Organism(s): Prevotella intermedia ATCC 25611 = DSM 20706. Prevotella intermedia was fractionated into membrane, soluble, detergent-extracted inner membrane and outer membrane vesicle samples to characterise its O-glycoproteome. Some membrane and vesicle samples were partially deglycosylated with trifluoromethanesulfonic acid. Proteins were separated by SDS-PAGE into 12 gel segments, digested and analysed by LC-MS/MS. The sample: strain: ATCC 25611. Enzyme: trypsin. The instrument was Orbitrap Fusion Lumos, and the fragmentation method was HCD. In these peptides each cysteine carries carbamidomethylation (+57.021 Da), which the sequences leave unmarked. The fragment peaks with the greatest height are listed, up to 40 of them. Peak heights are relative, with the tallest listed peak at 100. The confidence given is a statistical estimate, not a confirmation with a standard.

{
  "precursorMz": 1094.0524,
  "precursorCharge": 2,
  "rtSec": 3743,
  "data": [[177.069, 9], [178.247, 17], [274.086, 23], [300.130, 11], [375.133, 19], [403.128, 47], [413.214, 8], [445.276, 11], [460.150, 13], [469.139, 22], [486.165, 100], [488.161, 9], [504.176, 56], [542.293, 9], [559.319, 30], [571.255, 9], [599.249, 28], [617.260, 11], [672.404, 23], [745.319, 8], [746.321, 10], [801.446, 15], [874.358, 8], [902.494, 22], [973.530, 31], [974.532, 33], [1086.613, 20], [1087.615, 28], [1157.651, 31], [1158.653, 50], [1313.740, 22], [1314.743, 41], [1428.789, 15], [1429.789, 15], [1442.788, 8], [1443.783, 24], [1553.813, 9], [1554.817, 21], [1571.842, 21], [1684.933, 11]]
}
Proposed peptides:
1) [+27.9949]-MNETLQEGVALATEINNALK (highly likely, 90%)
Mods: formylation on the N-terminus
Chemical formula: C92H155N25O34S
Calculated mass: 2186.0889 Da
Bonds covered: 14 of 19
Species: Prevotella intermedia
Measured neutral mass: 2186.090 Da
Peak annotations: 274.086 [b2], 300.130 [int. NNA], 375.133 [a3], 403.128 [b3], 413.214 [int. INNA], 445.276 [y4], 486.165 [b4-H2O], 504.176 [b4], 542.293 [y5-NH3], 559.319 [y5], 599.249 [b5-H2O], 617.260 [b5], 672.404 [y6], 745.319 [b6], 801.446 [y7], 874.358 [b7], 902.494 [y8], 973.530 [y9], 974.532 [y9 iso1], 1086.613 [y10], 1157.651 [y11], 1313.740 [y13], 1442.788 [y14], 1553.813 [y15-NH3]